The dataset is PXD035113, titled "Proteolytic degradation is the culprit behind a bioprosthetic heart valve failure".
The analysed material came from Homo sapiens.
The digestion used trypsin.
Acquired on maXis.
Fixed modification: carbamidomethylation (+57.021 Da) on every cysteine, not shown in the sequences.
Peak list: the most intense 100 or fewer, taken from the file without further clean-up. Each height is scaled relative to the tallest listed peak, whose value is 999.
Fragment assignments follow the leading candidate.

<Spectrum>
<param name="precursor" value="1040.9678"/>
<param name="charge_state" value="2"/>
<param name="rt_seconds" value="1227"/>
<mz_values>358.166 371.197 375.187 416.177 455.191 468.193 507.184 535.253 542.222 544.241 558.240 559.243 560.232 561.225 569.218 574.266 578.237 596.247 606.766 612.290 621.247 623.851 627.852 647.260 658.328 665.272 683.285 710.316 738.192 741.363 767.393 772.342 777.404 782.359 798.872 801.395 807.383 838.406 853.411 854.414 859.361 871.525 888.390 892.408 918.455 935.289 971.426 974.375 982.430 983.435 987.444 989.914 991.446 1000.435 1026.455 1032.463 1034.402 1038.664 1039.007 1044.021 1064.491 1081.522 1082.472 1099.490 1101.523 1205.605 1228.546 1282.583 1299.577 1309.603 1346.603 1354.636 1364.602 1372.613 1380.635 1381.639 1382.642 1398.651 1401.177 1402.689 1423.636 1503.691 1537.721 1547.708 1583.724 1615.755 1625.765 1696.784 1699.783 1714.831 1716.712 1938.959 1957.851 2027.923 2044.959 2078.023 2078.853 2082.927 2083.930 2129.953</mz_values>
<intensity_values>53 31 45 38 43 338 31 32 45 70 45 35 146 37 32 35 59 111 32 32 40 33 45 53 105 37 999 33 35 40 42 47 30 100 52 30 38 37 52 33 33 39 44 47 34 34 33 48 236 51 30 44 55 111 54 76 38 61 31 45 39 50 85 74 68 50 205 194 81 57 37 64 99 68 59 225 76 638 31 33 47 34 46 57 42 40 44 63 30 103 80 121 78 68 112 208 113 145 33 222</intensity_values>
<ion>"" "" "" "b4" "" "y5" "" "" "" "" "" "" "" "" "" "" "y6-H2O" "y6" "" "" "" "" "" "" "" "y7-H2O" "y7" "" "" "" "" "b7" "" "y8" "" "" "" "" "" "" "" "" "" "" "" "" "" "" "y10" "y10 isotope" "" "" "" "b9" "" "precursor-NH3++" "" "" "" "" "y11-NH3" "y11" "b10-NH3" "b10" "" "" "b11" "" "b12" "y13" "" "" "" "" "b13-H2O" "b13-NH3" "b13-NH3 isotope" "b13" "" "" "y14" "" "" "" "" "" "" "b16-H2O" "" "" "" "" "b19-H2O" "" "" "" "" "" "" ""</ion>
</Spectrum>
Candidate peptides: {"NSVDELNNNVEAVSQTSSSS": 0.99}
Theoretical neutral mass: 2079.9192 Da
Precursor mass error: +0.9 ppm
Share of listed intensity explained: 48%
Backbone bonds with an ion: 10 of 19
Protein's organism: Homo sapiens
Order not fixed by the main ion series: N1-D4, E5-L6, T16-S20